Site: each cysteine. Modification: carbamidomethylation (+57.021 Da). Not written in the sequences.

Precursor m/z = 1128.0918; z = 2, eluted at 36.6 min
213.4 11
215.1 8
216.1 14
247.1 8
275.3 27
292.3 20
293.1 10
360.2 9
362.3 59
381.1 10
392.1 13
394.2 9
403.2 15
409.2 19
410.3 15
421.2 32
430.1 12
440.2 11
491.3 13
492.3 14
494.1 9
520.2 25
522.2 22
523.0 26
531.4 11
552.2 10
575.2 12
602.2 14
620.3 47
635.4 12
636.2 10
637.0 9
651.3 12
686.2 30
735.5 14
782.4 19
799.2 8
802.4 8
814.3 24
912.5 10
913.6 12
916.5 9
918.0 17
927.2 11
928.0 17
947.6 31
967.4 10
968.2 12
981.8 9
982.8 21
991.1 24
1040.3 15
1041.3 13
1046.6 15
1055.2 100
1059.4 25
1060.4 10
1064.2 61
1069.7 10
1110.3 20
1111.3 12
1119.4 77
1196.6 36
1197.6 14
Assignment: KYEVMYIIRPNIDEESKK (99%)
Modified residues: none; Formula: C101H163N25O31S; Protein match: Small ribosomal subunit protein bS6 (rpsF, P21468); Species: Bacillus subtilis
Labelled peaks: 275.3 y2, 292.3 b2, 362.3 y3, 403.2 b3-H2O, 421.2 b3, 491.3 y4, 492.3 a4, 520.2 b4, 620.3 y5, 651.3 b5, 735.5 y6, 814.3 b6, 918.0 y15(2+), 947.6 b15(2+), 1055.2 b17(2+) or y17-H2O(2+), 1059.4 y9, 1060.4 y9 13C, 1064.2 y17(2+), 1119.4 parent-H2O(2+), 1196.6 b9, 1197.6 b9 13C

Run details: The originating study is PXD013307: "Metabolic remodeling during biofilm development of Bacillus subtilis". Organism: Bacillus subtilis subsp. subtilis NCIB 3610 = ATCC 6051 = DSM 10. Cleaved with trypsin. Fragmentation: HCD. Fragment masses are of low resolution, good to about 0.5 m/z.